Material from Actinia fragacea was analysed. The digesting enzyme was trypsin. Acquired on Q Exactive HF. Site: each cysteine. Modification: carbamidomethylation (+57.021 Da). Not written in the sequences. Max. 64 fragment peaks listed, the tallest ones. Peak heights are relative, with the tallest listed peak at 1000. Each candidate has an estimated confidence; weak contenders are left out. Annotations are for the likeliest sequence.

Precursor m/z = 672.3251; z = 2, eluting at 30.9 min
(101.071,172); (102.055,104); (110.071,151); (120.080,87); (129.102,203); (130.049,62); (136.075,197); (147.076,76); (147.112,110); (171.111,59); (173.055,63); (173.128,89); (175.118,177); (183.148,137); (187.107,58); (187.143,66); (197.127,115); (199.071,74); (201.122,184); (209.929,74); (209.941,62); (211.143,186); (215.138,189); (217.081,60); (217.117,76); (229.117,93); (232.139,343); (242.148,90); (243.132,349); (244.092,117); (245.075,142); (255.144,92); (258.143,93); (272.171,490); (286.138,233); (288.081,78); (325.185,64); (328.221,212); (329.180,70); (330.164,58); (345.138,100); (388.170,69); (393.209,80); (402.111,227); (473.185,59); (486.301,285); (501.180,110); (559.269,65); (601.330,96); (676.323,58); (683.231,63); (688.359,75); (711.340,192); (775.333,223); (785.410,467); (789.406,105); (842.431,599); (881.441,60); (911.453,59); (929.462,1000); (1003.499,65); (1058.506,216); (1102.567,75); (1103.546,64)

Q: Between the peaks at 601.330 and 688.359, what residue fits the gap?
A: Gap: 87.029 | Match: serine (S) | Residue mass: 87.032

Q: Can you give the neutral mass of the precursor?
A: (m/z − 1.00728) × 2 = 1342.636 Da.

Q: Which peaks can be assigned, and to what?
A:
y1 +R 175.118
y2 +P 272.171
y4 +TL 486.301
y5 +D 601.330
y6 +S 688.359
y7 +P 785.410
y7++ 393.209
y8 +G 842.431
y9 +S 929.462
y10 +E 1058.506
b2 +GD 173.055
b3 +L 286.138
y2-NH3 255.144
y9-H2O 911.453
a3 258.143
int LP-CO 183.148
int TL-CO 187.143
int TL-H2O 197.127
int ES-H2O 199.071
int DL-CO 201.122
int LP 211.143
int TL 215.138
int ES 217.081
int DL 229.117
int LE 243.132
int LES 330.164
imm E 102.055

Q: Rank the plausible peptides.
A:
- GDLESGPSDTLPR (confidence 99%)